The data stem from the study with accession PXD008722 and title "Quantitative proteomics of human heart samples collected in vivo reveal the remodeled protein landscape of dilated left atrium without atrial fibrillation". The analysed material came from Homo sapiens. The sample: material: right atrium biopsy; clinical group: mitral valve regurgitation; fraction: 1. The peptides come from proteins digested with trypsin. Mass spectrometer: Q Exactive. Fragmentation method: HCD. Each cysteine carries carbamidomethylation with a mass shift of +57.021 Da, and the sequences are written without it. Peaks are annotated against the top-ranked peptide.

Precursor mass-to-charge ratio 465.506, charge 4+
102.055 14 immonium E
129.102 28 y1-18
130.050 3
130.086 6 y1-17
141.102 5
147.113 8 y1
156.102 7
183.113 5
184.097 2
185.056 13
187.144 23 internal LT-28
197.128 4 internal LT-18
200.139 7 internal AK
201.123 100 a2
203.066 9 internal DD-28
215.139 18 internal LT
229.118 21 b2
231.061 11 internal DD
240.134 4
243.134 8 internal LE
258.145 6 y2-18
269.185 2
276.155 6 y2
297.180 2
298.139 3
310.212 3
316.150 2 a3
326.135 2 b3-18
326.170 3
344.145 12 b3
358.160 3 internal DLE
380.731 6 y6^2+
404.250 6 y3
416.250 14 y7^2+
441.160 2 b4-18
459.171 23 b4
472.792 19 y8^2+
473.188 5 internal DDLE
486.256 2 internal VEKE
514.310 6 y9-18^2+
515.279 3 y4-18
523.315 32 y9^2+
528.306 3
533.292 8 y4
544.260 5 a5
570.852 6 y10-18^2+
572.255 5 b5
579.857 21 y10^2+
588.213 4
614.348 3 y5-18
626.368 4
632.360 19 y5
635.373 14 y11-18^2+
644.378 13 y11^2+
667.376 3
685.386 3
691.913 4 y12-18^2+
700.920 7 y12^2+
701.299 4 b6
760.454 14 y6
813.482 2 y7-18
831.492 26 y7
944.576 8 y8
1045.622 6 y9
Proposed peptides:
  DIDDLELTLAKVEKEK: 99%
Modifications: none
Elemental formula: C81H139N19O30
Share of listed intensity explained: 89%
Cleavages seen: 14 of 15
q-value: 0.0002
Neutral mass: 1857.995 Da
Order not fixed by the main ion series: D1-I2